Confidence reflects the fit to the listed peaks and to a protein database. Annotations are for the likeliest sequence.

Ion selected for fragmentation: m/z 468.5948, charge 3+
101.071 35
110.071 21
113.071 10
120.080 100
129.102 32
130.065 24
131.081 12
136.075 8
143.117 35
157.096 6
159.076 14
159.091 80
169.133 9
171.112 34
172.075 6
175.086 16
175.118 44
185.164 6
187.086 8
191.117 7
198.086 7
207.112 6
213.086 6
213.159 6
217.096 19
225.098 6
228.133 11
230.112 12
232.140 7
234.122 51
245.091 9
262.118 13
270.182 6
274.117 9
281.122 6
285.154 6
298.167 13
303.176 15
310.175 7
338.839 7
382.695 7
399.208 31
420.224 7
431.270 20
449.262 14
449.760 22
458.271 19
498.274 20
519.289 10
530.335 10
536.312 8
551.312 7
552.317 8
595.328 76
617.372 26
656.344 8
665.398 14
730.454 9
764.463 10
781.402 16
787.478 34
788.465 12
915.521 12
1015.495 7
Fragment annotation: y1 (175.118) | y2 (232.140) | y3 (303.176) | y4 (431.270) | y5 (530.335) | y6 (617.372) | y7 (730.454) | y8 (787.478) | y9 (915.521) | y9++ (458.271) | y11++ (536.312) | b2 (262.118) | b11++ (551.312) | y9-H2O++ (449.262) | y9-NH3++ (449.760) | b2-NH3 (245.091) | a2 (234.122) | AGV internal (228.133) | GVQ internal (285.154) | Imm-Q (101.071) | Imm-F (120.080)
Assignment: NFAGVQGLSVKAGR, 0.99
Calculated mass: 1402.7681 Da; Matched intensity: 42%; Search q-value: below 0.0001; Protein match: Alginate export domain-containing protein (NITMOv2_4425, A0A0K2GIM6); Position in protein: 206-219; Organism: Nitrospira moscoviensis; Neutral mass: 1402.763 Da
Probable co-eluting peptide: ASTQSFWPVSHR/3 at m/z 468.23, with b2 (159.076) | y3 (399.208) | y4 (498.274) | y5 (595.328) | y6 (781.402)

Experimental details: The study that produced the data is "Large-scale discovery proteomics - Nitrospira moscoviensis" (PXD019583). The sample material stems from Nitrospira moscoviensis. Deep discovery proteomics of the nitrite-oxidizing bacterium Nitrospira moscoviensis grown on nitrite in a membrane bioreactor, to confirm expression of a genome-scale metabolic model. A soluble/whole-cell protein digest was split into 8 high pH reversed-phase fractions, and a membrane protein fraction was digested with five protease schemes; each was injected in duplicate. Conditions of this sample: run type: fraction series; strain: M-1; genome: NZ_CP011801.1; material: cells; medium: NOB mineral salts medium with nitrite; setting: membrane bioreactor, steady state; extract: soluble protein fraction, high pH reversed-phase fractionated; fraction: high pH fraction 8. Peptides were produced with trypsin as the protease. The measurements were made on Q Exactive.